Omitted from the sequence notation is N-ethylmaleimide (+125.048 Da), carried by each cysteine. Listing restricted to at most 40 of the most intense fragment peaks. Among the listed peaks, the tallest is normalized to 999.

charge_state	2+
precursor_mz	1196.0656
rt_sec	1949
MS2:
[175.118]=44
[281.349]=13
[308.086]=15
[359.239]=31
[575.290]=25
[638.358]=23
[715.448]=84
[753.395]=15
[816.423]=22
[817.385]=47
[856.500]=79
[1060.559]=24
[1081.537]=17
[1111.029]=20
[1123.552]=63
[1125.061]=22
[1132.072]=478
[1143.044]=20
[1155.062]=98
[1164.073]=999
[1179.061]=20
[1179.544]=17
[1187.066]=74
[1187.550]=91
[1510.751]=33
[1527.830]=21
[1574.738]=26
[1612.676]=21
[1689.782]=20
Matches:
* LGLM(ox)RDDTM(ox)HETEDVKEAIR (confidence 0.90)
Mods: oxidation on M4 and oxidation on M9
Molecular formula: C97H163N29O37S2
Theoretical neutral mass: 2390.1206 Da
Precursor error: -1.7 ppm
Share of listed intensity explained: 62%
Neutral mass: 2390.117 Da
Ions assigned:
  1164.073 precursor-CH4SO++
  1187.550 precursor-NH3++
  715.448 y6+
  1187.066 precursor-H2O++
  817.385 b7+
  175.118 y1+
  1510.751 y13-CH4SO+
  359.239 y3+
  1574.738 y13+
  1060.559 y9+
  638.358 b6-CH4SO+
  1612.676 b14-CH4SO+
  1689.782 y14+

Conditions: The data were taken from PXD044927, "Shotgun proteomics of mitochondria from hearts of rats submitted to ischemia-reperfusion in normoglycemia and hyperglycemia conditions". Species: Rattus norvegicus. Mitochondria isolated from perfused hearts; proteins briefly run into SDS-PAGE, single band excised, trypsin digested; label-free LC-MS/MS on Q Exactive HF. Sample details: material: cardiac mitochondria; treatment: ex vivo ischemia-reperfusion; medium: hyperglycemic Krebs-Henseleit buffer. Protein digestion was performed with trypsin. Mass spectrometer: Q Exactive HF.